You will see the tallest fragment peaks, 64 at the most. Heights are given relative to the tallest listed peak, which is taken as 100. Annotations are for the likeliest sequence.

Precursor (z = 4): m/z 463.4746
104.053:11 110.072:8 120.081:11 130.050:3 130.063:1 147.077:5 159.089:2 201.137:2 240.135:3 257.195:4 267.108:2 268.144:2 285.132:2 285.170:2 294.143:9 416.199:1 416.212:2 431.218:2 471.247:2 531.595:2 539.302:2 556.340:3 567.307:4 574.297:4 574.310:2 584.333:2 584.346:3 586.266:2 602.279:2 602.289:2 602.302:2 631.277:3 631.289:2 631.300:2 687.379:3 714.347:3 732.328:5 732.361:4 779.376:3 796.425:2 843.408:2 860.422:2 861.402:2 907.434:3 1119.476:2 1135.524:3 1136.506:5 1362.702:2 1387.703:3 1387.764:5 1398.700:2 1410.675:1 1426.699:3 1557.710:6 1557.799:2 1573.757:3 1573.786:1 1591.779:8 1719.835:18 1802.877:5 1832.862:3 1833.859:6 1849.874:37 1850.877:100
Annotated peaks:
  147.077 y1
  294.143 y2
  631.289 y5
  732.328 y6
  860.422 y7
  1136.506 y9
  1591.779 y12
  1719.835 y13
  416.212 b3
  602.289 b4
  431.218 b10+++
  1557.710 b12
  779.376 b12++
  130.050 y1-NH3
  843.408 y7-NH3
  1119.476 y9-NH3
  1573.757 y12-H2O
  574.297 a4
  1850.877 precursor
  471.247 internal QRW
  584.333 internal QRWI
  104.053 immonium M
  110.072 immonium H
  120.081 immonium F
  159.089 immonium W
Proposed peptides:
#1 MQRWIM[+15.9949]EKTAEHFQ (secure)
Chemical formula: C81H123N23O23S2
Calculated mass: 1849.8604 Da
Precursor mass error: +4.8 ppm
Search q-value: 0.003
Source protein: 45 kDa calcium-binding protein (SDF4, Q9BRK5)
Position in protein: 123-136
Residues the ladder does not order: M6-E7, E11-H12

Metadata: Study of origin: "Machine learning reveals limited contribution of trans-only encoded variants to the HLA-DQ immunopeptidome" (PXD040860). The sample derives from Homo sapiens. Recorded for this sample: run type: fraction series; strain: IHW09090; material: HLA-homozygous B lymphoblastoid cells; medium: RPMI with 15% fetal bovine serum and sodium pyruvate; extract: HLA-DQ-bound peptides (SPVL3 antibody affinity eluate); fraction: RP-HPLC fraction 21. No protease was used to prepare these peptides. Instrument used: TripleTOF 5600.